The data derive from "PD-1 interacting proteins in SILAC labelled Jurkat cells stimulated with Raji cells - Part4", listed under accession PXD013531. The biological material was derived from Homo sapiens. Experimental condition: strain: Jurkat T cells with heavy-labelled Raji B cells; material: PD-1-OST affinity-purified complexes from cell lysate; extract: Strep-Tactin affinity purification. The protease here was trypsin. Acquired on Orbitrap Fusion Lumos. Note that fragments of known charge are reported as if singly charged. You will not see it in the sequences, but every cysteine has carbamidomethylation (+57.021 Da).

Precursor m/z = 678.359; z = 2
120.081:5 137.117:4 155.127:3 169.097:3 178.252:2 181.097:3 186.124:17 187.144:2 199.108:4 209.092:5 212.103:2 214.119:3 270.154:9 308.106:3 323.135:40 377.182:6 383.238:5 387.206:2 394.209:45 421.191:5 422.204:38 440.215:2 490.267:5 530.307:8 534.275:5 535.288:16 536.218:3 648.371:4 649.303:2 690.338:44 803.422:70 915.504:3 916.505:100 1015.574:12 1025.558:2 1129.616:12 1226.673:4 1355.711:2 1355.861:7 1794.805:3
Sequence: EPNVLICFIDK[+8.0142]
Estimated probability: 0.99
Close rivals: nothing close
Modifications: a heavy SILAC label on K11
Explained intensity: 84%
Cleavages seen: 10 of 10
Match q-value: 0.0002
From protein: HLA class II histocompatibility antigen, DR alpha chain (HLA-DRA, P01903)
Position in protein: 126-136
Taxon: Homo sapiens
Order not fixed by the main ion series: none
Assigned peaks: 916.505 y7, 803.422 y6, 690.338 y5, 323.135 b3-18, 422.204 b4-18, 186.124 int NV-28, 535.288 b5-18, 1015.574 y8, 1129.616 y9, 270.154 y2, 530.307 y4, 383.238 y3, 120.081 imm F, 209.092 b2-18, 421.191 int ICF, 534.275 int LICF, 1226.673 y10, 137.117 y1-18, 648.371 b6-18, 199.108 a2, 536.218 int CFID, 155.127 y1, 308.106 int CF, 214.119 int NV, 440.215 b4, 1355.711 precursor, 212.103 int PN, 387.206 int LIC